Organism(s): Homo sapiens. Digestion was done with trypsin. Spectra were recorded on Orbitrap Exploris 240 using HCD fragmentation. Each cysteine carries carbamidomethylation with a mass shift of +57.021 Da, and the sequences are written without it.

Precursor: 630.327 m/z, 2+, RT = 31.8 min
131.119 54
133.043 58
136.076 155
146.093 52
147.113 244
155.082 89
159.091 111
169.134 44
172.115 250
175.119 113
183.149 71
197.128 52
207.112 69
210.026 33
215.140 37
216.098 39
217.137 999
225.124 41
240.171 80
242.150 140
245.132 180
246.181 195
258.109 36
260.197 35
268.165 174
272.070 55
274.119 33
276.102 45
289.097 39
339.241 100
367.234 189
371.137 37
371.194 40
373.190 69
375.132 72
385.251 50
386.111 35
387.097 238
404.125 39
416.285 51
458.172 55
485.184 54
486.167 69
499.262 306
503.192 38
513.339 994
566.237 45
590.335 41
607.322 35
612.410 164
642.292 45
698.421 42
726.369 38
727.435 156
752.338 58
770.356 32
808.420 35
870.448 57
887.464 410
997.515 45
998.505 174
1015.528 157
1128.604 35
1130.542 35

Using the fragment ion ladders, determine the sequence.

A neutral mass of 1258.639 Da follows from the precursor at m/z 630.327 with charge 2+.

From the C-terminus, the y series, with water plus one proton (19.018) as its origin:
y1 147.113: +128.095 = K
y2 246.181: +99.068 = V
y4 416.285: +170.104 = a gap that may be A + V, or G + L/I (this step gives no order)
y5 513.339: +97.054 = P
y6 612.410: +99.071 = V
y7 727.435: +115.025 = D
y8 887.464: +160.029 = C(+57.02)
y9 1015.528: +128.064 = Q
y10 1128.604: +113.076 = L/I
How far from the last y ion to MH+? 131.04 = M

Starting from a proton (1.007), the b series reads from the N-terminus:
b2 245.132: +244.125 = a gap that may be F + P, or L/I + M (this step gives no order)
b3 373.190: +128.058 = Q

Combined: MLQCDVP[170.104]VK. These steps give only the mass of each gap. Mass does not tell L from I, so L stands for either.

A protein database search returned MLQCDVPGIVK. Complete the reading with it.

170.104 Da is GI, whose residues add up to 170.106.
Calculated mass 1258.641 Da; observed 1258.639 Da.

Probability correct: 99%
What each peak is: imm(C(cam)) (133.043), y1 (147.113), internal PG (155.082), internal VP-CO (169.134), internal VP (197.128), a2 (217.137), internal LQ (242.150), b2 (245.132), y2 (246.181), internal PGI (268.165), internal QC (289.097), internal VPGI (367.234), b3 (373.190), internal CDV (375.132), internal QCD (404.125), y4 (416.285), y9-H2O(2+) (499.262), internal QCDV (503.192), y5 (513.339), y6 (612.410), y7 (727.435), y8-NH3 (870.448), y8 (887.464), y9-H2O (997.515), y9-NH3 (998.505), y9 (1015.528), y10 (1128.604)